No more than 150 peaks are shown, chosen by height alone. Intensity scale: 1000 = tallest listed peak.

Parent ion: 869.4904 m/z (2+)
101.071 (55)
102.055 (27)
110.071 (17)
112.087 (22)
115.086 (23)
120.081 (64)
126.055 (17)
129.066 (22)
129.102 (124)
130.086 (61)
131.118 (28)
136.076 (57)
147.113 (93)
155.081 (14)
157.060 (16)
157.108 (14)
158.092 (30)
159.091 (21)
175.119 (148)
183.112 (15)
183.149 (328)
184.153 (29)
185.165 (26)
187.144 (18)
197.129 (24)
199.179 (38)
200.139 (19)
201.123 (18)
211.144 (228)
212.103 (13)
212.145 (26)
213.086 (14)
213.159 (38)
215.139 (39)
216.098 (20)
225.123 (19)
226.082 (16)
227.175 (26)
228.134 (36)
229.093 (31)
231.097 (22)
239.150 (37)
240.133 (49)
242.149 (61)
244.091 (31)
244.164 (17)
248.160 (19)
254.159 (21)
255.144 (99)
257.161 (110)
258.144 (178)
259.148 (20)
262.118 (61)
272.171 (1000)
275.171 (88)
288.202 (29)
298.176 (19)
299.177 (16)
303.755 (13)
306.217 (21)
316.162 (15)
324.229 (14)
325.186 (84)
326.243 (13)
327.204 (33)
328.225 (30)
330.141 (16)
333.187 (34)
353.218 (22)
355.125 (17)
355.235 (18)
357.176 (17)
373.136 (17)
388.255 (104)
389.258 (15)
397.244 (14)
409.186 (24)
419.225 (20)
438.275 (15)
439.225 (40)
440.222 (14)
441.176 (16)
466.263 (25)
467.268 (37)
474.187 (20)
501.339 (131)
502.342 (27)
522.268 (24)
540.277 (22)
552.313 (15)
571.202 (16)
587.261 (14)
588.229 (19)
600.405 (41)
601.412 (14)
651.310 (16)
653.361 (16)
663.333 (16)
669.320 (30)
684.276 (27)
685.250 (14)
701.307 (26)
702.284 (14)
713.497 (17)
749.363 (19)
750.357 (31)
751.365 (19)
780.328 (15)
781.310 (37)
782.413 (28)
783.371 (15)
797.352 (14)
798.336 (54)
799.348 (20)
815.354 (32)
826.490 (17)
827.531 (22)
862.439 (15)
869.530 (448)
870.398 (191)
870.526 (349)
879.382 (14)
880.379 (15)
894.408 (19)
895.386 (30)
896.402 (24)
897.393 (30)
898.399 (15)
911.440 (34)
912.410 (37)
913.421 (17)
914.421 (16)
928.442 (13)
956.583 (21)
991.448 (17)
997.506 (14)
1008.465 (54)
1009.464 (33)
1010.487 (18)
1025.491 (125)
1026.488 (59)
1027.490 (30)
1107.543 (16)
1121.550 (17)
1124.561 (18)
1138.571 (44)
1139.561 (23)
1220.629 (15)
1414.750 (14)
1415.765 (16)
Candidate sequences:
  IPINNTEENLVLLQK - 0.99
Chemical formula: C77H132N20O25
Monoisotopic mass: 1736.9672 Da
Precursor error: -0.6 ppm
Cleavages seen: 13 of 14
Neutral mass: 1736.966 Da
Peak assignments: [(147.113, "y1+"), (275.171, "y2+"), (388.255, "y3+"), (501.339, "y4+"), (600.405, "y5+"), (713.497, "y6+"), (827.531, "y7+"), (956.583, "y8+"), (1414.750, "y12+"), (211.144, "b2+"), (324.229, "b3+"), (438.275, "b4+"), (552.313, "b5+"), (653.361, "b6+"), (782.413, "b7+"), (911.440, "b8+"), (1025.491, "b9+"), (1138.571, "b10+"), (129.102, "y1-H2O+"), (130.086, "y1-NH3+"), (257.161, "y2-H2O+"), (258.144, "y2-NH3+"), (306.217, "b3-H2O+"), (894.408, "b8-NH3+"), (1008.465, "b9-NH3+"), (1121.550, "b10-NH3+"), (1220.629, "b11-NH3+"), (183.149, "a2+"), (325.186, "PIN internal"), (326.243, "LVL internal"), (327.204, "NLV internal"), (330.141, "NNT internal"), (355.125, "EEN-H2O internal"), (355.235, "LLQ internal"), (357.176, "ENL internal"), (373.136, "EEN internal"), (540.277, "PINNT internal"), (669.320, "PINNTE internal"), (101.071, "immonium Q"), (102.055, "immonium E"), (184.153, "a2+ M+1"), (212.145, "b2+ M+1"), (259.148, "y2-NH3+ M+1"), (389.258, "y3+ M+1"), (502.342, "y4+ M+1"), (601.412, "y5+ M+1"), (1009.464, "b9-NH3+ M+1"), (1026.488, "b9+ M+1"), (1027.490, "b9+ M+2"), (1415.765, "y12+ M+1")]

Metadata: Sample species: Drosophila melanogaster. Proteins were digested with trypsin. Instrument: Q Exactive; fragmentation: HCD.